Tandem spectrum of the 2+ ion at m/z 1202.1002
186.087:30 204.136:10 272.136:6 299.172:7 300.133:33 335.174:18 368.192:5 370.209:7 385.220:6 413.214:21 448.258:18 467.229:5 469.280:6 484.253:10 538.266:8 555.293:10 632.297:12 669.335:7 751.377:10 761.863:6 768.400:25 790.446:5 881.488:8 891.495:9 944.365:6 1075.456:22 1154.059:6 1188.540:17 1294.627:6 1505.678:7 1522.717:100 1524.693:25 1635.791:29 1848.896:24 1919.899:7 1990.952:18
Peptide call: NANIAAGGVLPMC(cam)QDTGTAIIMGK, 99%
Modified residues: carbamidomethylation on C13 | Calculated monoisotopic mass: 2402.1756 Da | Taxon: Brucella abortus
Fragment ions: b2 (186.087), y2 (204.136), a3 (272.136), int ANI (299.172), b3 (300.133), y3 (335.174), int ANIA (370.209), a4 (385.220), b4 (413.214), y4 (448.258), b5-17 (467.229), b5 (484.253), b6-17 (538.266), b6 (555.293), b8 (669.335), b9-17 (751.377), y14^2+ (761.863), b9 (768.400), y8 (790.446), b10 (881.488), y9 (891.495), y12 (1294.627), y14-17 (1505.678), y14 (1522.717), y15 (1635.791), y18 (1848.896), y20 (1990.952)

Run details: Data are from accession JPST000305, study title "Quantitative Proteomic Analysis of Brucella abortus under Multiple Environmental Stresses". Organism of origin: Brucella abortus. Sample conditions: strain: 104-M; material: cells. The protease used was trypsin. The peptides were measured on Q Exactive.